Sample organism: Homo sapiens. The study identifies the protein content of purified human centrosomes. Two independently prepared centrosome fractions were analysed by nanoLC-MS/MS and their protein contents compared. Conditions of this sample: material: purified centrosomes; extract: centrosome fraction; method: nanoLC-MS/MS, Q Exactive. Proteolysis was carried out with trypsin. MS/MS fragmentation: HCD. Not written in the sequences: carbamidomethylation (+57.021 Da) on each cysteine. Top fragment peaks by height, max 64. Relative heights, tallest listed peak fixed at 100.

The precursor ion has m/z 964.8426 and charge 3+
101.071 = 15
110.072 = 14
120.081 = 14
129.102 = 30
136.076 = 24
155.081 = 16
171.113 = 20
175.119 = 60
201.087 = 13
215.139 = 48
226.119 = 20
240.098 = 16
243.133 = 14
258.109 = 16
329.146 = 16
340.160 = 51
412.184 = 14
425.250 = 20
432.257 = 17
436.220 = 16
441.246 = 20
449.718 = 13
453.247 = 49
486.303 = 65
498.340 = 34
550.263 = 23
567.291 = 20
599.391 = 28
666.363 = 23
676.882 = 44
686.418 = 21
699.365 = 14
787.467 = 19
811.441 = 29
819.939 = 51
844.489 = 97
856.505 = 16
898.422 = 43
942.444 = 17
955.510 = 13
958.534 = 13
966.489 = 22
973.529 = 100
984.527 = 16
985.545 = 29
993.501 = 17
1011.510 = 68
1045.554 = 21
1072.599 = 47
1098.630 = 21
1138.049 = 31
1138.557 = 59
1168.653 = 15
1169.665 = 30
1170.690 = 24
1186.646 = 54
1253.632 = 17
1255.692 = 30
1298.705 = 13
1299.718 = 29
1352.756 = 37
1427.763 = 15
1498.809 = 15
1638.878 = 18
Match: EIPTNKQEAEIPGANLNVEGTSTPLLR isolated at M+1, highly likely
Explained intensity: 56%
Bond coverage: 13 of 26
From protein: Transcription termination factor 2 (TTF2, Q9UNY4)
Location: 702-728
Observed mass: 2891.506 Da (M+1 peak)
Residues the ladder does not order: E1-I2, P3-A9, E10-I11, P12-N15, P24-L26
Fragment annotation: 175.12 y1; 498.34 y4; 599.39 y5; 686.42 y6; 787.47 y7; 844.49 y8; 973.53 y9; 1072.60 y10; 1186.65 y11; 1299.72 y12; 1638.88 y16; 819.94 y16++; 243.13 b2; 1011.51 b9; 1253.63 b11; 993.50 b9-H2O; 1138.56 b22-NH3++; 215.14 a2; 155.08 int PG; 201.09 int EA; 226.12 int PGA; 240.10 int QE-H2O; 258.11 int QE; 329.15 int QEA; 340.16 int PGAN; 441.25 int PTNK; 453.25 int PGANL; 567.29 int PGANLN; 101.07 imm(Q)